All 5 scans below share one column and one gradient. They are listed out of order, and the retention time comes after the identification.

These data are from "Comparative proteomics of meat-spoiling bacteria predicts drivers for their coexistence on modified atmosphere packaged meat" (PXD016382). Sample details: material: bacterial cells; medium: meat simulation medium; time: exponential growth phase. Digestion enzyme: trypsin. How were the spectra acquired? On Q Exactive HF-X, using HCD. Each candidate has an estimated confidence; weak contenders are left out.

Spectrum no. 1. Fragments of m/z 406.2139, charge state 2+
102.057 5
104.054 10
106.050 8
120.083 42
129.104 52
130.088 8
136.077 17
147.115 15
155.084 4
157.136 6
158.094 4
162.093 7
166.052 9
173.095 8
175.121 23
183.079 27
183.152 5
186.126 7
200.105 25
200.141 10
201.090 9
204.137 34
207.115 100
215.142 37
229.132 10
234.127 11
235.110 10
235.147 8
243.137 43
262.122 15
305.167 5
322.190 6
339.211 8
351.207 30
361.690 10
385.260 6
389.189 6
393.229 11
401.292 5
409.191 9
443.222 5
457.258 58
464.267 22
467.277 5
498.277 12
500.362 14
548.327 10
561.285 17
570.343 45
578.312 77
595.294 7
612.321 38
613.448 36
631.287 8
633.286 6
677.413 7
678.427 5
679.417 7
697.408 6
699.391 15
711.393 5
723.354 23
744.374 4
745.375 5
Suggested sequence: AQNFFGK
Probability: 0.99
Competing matches: nothing close
Explained peaks: {"147.115": "y1", "204.137": "y2", "351.207": "y3", "498.277": "y4", "612.321": "y5", "200.105": "b2", "129.104": "y1-18", "130.088": "y1-17", "186.126": "y2-18", "595.294": "y5-17", "723.354": "y6-17", "183.079": "b2-17", "409.191": "int. NFF", "120.083": "F immonium"}
Retention time: 37.9 min

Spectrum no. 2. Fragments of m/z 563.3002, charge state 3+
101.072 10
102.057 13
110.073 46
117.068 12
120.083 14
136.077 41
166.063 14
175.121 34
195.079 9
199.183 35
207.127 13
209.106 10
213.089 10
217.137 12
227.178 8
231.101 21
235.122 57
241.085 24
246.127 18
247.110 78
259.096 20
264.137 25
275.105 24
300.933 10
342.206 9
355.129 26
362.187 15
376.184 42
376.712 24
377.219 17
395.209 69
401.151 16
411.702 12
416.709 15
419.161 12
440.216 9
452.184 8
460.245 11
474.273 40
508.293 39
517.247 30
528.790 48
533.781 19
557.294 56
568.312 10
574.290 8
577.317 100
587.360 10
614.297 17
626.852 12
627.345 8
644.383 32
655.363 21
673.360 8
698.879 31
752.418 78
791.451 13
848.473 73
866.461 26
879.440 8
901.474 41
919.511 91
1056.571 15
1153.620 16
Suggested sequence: QYGSVPHAGFGLGLER
Probability: 0.99
Competing matches: nothing close
Explained peaks: {"175.121": "y1", "474.273": "y4", "587.360": "y5", "644.383": "y6", "791.451": "y7", "848.473": "y8", "919.511": "y9", "1056.571": "y10", "528.790": "y10^2+", "1153.620": "y11", "577.317": "y11^2+", "626.852": "y12^2+", "698.879": "y14^2+", "568.312": "y11-18^2+", "275.105": "b2-17", "419.161": "b4-17", "517.247": "b5-18", "614.297": "b6-18", "376.184": "b7-18^2+", "411.702": "b8-18^2+", "440.216": "b9-18^2+", "101.072": "a1", "264.137": "a2", "557.294": "precursor-18^3+", "207.127": "int. PH-28", "209.106": "int. HA", "235.122": "int. PH", "102.057": "E immonium", "110.073": "H immonium", "120.083": "F immonium", "136.077": "Y immonium"}
Apparently also in the isolation window: EENPFLGYR, charge 2, m/z 562.78; its peaks: b2 259.096, y3 395.209, y4 508.293, y5 655.363, y6 752.418, y7 866.461
Retention time: 46.1 min

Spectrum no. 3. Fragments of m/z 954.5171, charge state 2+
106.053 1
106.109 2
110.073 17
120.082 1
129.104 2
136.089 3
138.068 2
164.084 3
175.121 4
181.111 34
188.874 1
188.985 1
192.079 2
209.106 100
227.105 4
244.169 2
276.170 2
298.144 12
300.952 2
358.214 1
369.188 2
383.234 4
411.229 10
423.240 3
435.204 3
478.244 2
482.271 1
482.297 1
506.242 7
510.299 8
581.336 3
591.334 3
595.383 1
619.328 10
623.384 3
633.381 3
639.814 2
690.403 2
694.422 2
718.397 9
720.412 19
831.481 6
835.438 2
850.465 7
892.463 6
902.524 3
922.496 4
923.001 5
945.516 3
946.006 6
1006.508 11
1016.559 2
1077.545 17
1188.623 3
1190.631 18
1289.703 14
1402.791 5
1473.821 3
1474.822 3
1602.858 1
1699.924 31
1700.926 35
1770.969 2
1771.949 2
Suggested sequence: HAPEAIVLANGDSPIFTR
Probability: 0.99
Competing matches: nothing close
Explained peaks: {"175.121": "y1", "276.170": "y2", "423.240": "y3", "633.381": "y5", "720.412": "y6", "835.438": "y7", "892.463": "y8", "1006.508": "y9", "1077.545": "y10", "1190.631": "y11", "1289.703": "y12", "1402.791": "y13", "1473.821": "y14", "1602.858": "y15", "1699.924": "y16", "850.465": "y16^2+", "1770.969": "y17", "209.106": "b2", "435.204": "b4", "506.242": "b5", "619.328": "b6", "718.397": "b7", "831.481": "b8", "902.524": "b9", "1016.559": "b10", "1188.623": "b12", "181.111": "a2", "478.244": "a5", "591.334": "a6", "690.403": "a7", "945.516": "precursor-18^2+", "946.006": "precursor-17^2+", "227.105": "int. PE", "298.144": "int. APE", "358.214": "int. PIF", "411.229": "int. PEAI", "510.299": "int. PEAIV", "623.384": "int. PEAIVL", "110.073": "H immonium", "120.082": "F immonium", "1474.822": "y14 isotope", "1700.926": "y16 isotope"}
Retention time: 50.5 min

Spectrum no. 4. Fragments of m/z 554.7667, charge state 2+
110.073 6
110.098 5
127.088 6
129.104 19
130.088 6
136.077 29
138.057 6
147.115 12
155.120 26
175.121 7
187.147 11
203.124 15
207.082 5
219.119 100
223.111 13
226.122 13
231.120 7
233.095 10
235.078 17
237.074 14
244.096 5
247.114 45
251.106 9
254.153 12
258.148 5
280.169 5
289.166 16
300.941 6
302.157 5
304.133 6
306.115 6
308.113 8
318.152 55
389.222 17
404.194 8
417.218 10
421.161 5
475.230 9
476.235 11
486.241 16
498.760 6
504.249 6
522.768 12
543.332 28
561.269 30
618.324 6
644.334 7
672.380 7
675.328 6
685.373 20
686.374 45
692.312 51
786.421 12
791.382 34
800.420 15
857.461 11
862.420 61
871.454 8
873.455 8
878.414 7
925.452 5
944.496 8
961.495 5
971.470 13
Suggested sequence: M(ox)VAVMGDNQK
Probability: 0.99
Competing matches: nothing close
Explained peaks: {"147.115": "y1", "389.222": "y3", "504.249": "y4", "561.269": "y5", "692.312": "y6", "791.382": "y7", "862.420": "y8", "961.495": "y9", "247.114": "b2", "318.152": "b3", "417.218": "b4", "129.104": "y1-18", "130.088": "y1-17", "258.148": "y2-17", "486.241": "y4-18", "254.153": "b3-64", "219.119": "a2", "522.768": "precursor-64^2+", "203.124": "int. VM-28", "231.120": "int. VM", "302.157": "int. AVM"}
Retention time: 29.1 min

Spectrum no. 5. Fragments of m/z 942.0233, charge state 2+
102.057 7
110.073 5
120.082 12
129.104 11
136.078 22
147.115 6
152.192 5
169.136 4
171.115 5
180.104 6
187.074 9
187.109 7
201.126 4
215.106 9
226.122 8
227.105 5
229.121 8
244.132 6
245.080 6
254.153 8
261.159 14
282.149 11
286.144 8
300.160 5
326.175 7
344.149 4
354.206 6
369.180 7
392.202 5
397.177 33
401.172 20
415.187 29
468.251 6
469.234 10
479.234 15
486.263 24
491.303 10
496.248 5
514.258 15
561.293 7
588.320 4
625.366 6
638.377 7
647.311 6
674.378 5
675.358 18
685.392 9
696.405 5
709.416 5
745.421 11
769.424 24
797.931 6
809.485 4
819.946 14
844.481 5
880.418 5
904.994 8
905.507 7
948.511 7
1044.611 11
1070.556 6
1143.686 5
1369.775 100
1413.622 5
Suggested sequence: EGIDVPEVSLVAILDADK
Probability: 0.90
Competing matches: nothing close
Explained peaks: {"147.115": "y1", "561.293": "y5", "674.378": "y6", "745.421": "y7", "844.481": "y8", "1044.611": "y10", "1143.686": "y11", "1369.775": "y13", "685.392": "y13^2+", "187.074": "b2", "300.160": "b3", "415.187": "b4", "514.258": "b5", "129.104": "y1-18", "244.132": "y2-18", "282.149": "b3-18", "397.177": "b4-18", "496.248": "b5-18", "102.057": "a1", "486.263": "a5", "171.115": "int. GI", "187.109": "int. VS", "201.126": "int. SL", "215.106": "int. DV", "227.105": "int. PE", "229.121": "int. ID", "286.144": "int. GID", "326.175": "int. VPE", "625.366": "int. PEVSLV"}
Retention time: 66.4 min